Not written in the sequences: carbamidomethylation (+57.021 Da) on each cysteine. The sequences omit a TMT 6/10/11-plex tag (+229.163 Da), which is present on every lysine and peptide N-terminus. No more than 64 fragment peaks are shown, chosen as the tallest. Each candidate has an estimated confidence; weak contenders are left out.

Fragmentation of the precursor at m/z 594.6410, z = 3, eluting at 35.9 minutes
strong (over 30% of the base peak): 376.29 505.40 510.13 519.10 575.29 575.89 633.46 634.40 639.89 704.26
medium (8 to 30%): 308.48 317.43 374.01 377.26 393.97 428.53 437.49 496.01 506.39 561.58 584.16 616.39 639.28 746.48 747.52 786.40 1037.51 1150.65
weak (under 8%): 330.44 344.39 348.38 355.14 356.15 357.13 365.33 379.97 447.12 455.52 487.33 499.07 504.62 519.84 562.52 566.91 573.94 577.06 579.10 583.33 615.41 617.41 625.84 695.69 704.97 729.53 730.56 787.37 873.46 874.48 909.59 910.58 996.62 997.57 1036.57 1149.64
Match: HCCVSYLQEK (confidence 0.99)
Modified residues: only the fixed ones | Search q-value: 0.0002 | Source protein: Fibulin-2 (FBLN2, P98095) | Protein positions: 478-487 | Precursor neutral mass: 1780.901 Da | Residues whose order the peaks leave open: H1-V4
Assigned peaks: b9²⁺ = 704.26 | y2 = 505.40 | y3 = 633.46 | b6²⁺ = 519.10 | y1 = 376.29 | b7²⁺ = 575.29 | y3 M+1 = 634.40 | b5-H2O²⁺ = 428.53 | y2 M+1 = 506.39 | b5²⁺ = 437.49 | b8²⁺ = 639.28 | b4²⁺ = 393.97 | y4 = 746.48 | y4²⁺ = 374.01 | y1 M+1 = 377.26 | y3²⁺ = 317.43 | y3-NH3 = 616.39 | b4 = 786.40 | b6 = 1036.57 | y5²⁺ = 455.52 | b5 = 873.46 | b7 = 1149.64 | y3-H2O = 615.41 | b4 M+1 = 787.37 | y3-NH3 M+1 = 617.41 | y5 = 909.59 | y4-NH3 = 729.53 | y6 = 996.62 | y2-H2O = 487.33

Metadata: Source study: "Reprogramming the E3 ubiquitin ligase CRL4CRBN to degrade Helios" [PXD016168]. Species of origin: Homo sapiens. Sample details: run type: fraction series; strain: Jurkat; material: cells; health: T-cell acute lymphoblastic leukemia cell line; time: 4 hours; tmt channels: vehicle (DMSO) x3, ALV1 1 µM, ALV2 1 µM; fraction: 22. The proteins underwent trypsin digestion. The fragmentation method was CID, and the measurements were made on Orbitrap Fusion Lumos. MS2 resolution: low (0.5 m/z tolerance).